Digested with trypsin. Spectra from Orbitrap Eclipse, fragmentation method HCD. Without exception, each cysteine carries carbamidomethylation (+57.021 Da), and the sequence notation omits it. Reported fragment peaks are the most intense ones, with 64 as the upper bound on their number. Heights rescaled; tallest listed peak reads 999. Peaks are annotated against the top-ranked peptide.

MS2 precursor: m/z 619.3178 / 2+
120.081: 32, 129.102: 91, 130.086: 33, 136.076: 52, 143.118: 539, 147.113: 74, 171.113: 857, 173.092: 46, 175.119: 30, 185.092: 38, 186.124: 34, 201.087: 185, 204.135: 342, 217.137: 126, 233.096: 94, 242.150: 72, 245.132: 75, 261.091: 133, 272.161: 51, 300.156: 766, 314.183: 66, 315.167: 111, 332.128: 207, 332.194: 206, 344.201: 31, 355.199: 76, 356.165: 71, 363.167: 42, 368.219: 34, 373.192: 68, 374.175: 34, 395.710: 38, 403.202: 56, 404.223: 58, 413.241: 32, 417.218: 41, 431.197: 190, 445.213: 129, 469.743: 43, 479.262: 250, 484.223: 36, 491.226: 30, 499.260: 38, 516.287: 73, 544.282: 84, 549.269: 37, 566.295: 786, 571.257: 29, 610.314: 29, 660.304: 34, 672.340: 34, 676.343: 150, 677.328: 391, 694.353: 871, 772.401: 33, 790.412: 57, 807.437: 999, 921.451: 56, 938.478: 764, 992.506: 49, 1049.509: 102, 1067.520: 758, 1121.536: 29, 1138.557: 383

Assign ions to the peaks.
147.113 -> y1+ +K, 204.135 -> y2+ +G, 332.194 -> y3+ +Q, 479.262 -> y4+ +F, 566.295 -> y5+ +S, 694.353 -> y6+ +Q, 807.437 -> y7+ +L, 404.223 -> y7++, 938.478 -> y8+ +M, 469.743 -> y8++, 1067.520 -> y9+ +E, 1138.557 -> y10+ +A, 171.113 -> b2+ +VA, 300.156 -> b3+ +E, 431.197 -> b4+ +M, 544.282 -> b5+ +L, 672.340 -> b6+ +Q, 129.102 -> y1-H2O+, 130.086 -> y1-NH3+, 186.124 -> y2-H2O+, 314.183 -> y3-H2O+, 315.167 -> y3-NH3+, 549.269 -> y5-NH3+, 676.343 -> y6-H2O+, 677.328 -> y6-NH3+, 790.412 -> y7-NH3+, 395.710 -> y7-NH3++, 921.451 -> y8-NH3+, 1049.509 -> y9-H2O+, 1121.536 -> y10-NH3+, 143.118 -> a2+, 272.161 -> a3+, 403.202 -> a4+, 516.287 -> a5+, 610.314 -> p-H2O++, 173.092 -> AE-CO internal, 201.087 -> AE internal, 217.137 -> ML-CO internal, 233.096 -> EM-CO internal, 242.150 -> LQ internal, 245.132 -> ML internal, 261.091 -> EM internal, 332.128 -> AEM internal, 356.165 -> EML-H2O internal, 363.167 -> QSF internal, 373.192 -> MLQ internal, 374.175 -> EML internal, 445.213 -> AEML internal, 491.226 -> QSFQ internal, 120.081 -> imm(F)

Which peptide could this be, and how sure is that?
1. VAEMLQSFQGK [0.99]

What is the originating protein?
NADH-ubiquinone oxidoreductase 75 kDa subunit, mitochondrial (Ndufs1, G3HDL7), residues 326 to 336.